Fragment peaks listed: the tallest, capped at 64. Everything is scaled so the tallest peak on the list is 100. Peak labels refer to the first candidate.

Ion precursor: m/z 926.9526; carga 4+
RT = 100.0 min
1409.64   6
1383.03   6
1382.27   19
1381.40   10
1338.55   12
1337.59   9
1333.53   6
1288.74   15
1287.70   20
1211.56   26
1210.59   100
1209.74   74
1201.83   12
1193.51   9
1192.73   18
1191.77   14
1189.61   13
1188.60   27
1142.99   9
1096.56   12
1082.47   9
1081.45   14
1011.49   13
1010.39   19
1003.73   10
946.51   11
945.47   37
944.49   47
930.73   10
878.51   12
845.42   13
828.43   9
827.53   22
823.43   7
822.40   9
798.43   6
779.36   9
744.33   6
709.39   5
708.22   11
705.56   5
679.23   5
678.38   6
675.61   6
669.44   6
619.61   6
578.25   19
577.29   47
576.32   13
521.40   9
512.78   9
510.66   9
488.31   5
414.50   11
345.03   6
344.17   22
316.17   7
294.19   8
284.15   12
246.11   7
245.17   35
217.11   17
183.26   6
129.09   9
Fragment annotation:
  1210.59 y10
  1209.74 y21 2+
  577.29 y4
  944.49 b9
  1188.60 b11
  1211.56 y10 M+1
  1287.70 b12
  1010.39 y8
  578.25 y4 M+1
  1288.74 b12 M+1
  1081.45 y9
  1191.77 b22 2+
  576.32 b5
  845.42 b8
  1189.61 b11 M+1
  708.22 y5
  1381.40 y24 2+
  1082.47 y9 M+1
  521.40 b10 2+
  822.40 y6
  129.09 y1-H2O
  294.19 y2
  744.33 b7
  709.39 y5 M+1
Best candidate: KIGYNPATVPFVPISGWHGDNMLEASTNMPWFK, 99%
Chemical formula: C172H250N42O46S2; Theoretical neutral mass: 3703.7956 Da; Precursor mass error: -3.9 ppm; Precursor neutral mass: 3703.781 Da

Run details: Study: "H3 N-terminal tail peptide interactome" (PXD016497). Sample source (organism): Xenopus laevis. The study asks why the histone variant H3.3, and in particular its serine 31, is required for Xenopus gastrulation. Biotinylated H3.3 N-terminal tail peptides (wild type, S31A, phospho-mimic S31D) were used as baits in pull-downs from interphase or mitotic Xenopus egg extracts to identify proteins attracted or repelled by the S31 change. enzyme=trypsin. Instrument: Orbitrap Fusion, HCD. Fragments were measured at unit resolution, so match them within 0.5 m/z.